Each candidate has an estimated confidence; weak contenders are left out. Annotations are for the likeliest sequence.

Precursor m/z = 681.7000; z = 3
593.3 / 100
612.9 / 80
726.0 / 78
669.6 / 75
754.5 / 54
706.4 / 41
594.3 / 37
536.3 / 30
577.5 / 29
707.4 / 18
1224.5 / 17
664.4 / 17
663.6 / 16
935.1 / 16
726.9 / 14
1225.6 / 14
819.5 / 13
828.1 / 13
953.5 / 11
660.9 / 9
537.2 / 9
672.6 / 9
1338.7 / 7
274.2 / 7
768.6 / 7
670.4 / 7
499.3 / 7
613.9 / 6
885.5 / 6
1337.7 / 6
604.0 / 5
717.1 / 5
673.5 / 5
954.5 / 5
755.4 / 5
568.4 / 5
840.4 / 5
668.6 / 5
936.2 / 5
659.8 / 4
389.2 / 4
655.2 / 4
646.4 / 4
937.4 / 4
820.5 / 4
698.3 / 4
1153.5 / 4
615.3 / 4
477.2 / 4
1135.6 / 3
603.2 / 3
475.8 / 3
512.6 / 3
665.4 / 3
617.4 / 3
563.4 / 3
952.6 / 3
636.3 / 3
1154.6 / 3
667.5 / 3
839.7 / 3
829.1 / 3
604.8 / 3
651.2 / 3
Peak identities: 274.2 -> y2; 389.2 -> y3; 536.3 -> y4; 593.3 -> y5; 706.4 -> y6; 819.5 -> y7; 499.3 -> b5; 840.4 -> b8; 953.5 -> b9; 477.2 -> b9++; 1153.5 -> b11; 577.5 -> b11++; 1224.5 -> b12; 612.9 -> b12++; 1337.7 -> b13; 669.6 -> b13++; 726.0 -> b14++; 754.5 -> b15++; 828.1 -> b16++; 885.5 -> b17++; 935.1 -> b18++; 1135.6 -> b11-H2O; 537.2 -> y4 13C; 594.3 -> y5 13C; 707.4 -> y6 13C; 820.5 -> y7 13C; 954.5 -> b9 13C; 1154.6 -> b11 13C; 1225.6 -> b12 13C
What it could be:
  AVDNVNNIIAEAIIGFDVR, 0.99
Mods: none
Formula: C90H147N25O29
Theoretical neutral mass: 2042.0797 Da
Share of listed intensity explained: 78%
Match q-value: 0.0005

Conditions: Proteins were digested with trypsin. Spectra were recorded on LTQ Orbitrap Velos using CID fragmentation. MS2 resolution: low (0.5 m/z tolerance).